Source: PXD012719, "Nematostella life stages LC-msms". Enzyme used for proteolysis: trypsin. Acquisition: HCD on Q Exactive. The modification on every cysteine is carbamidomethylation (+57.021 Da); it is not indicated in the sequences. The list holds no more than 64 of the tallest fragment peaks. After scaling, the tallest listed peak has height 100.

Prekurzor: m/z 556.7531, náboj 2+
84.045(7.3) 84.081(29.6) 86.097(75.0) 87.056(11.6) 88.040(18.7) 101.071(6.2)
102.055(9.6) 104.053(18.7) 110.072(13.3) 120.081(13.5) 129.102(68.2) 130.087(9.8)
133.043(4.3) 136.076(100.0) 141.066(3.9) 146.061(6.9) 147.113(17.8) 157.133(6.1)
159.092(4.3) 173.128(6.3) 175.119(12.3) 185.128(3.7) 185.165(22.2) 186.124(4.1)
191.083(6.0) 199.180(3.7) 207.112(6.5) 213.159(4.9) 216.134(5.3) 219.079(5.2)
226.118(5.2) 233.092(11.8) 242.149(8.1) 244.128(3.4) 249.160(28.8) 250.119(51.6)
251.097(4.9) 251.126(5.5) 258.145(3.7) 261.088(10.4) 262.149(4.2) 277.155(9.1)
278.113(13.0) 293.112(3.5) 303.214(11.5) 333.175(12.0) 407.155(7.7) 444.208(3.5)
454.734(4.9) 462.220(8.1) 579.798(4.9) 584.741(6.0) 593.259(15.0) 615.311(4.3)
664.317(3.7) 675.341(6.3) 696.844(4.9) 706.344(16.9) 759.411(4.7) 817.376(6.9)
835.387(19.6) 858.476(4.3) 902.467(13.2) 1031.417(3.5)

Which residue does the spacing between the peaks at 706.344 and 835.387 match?
The step is 129.043; glutamate (E) has residue mass 129.043 and matches it.

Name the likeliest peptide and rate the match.
NYEIMEGEK
Probability correct: 0.90
Close rivals: nothing close

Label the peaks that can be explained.
136.076 Y immonium, 86.097 L/I immonium, 129.102 y(1)-H2O, 250.119 a(2), 84.081 K-NH3 immonium, 835.387 y(7), 104.053 M immonium, 147.113 y(1), 706.344 y(6), 593.259 y(5), 278.113 b(2), 333.175 y(3), 87.056 a(1), 261.088 b(2)-NH3, 130.087 y(1)-NH3, 102.055 E immonium, 462.220 y(4), 407.155 b(3), 84.045 E-H2O immonium, 817.376 y(7)-H2O, 258.145 y(2)-H2O, 444.208 y(4)-H2O, 293.112 int. YE

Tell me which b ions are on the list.
b2 and b3.

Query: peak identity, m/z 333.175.
For m/z 333.175, the assignment is y(3): the last 3 residues (GEK), charge 1+.

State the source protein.
Band 7 domain-containing protein (NEMVEDRAFT_v1g140391, A7T0H4), residues 183 to 191; it is shared, with other genes numbering 1.